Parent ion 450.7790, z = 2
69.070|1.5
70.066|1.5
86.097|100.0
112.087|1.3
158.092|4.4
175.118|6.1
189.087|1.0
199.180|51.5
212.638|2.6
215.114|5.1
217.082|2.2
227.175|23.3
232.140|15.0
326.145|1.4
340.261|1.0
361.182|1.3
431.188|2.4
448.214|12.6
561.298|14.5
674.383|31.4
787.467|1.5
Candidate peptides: {"IILLSEGR": "secure"}
Modified residues: none
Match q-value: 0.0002
Residues the ladder does not order: none
Ions assigned:
  86.10 imm(L/I)
  112.09 imm(R-NH3)
  158.09 y1-NH3
  175.12 y1
  189.09 internal SE-CO
  199.18 a2
  215.11 y2-NH3
  217.08 internal SE
  227.18 b2
  232.14 y2
  340.26 b3
  361.18 y3
  431.19 y4-NH3
  448.21 y4
  561.30 y5
  674.38 y6
  787.47 y7

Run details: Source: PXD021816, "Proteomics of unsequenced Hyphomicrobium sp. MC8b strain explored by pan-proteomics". Sample origin: Hyphomicrobium sp. MC8b. Experimental condition: strain: MC8b; material: cells; medium: mineral minimal medium; time: exponential phase; genome: PRJEB40967. Digested with trypsin. MS/MS acquired on Q Exactive HF.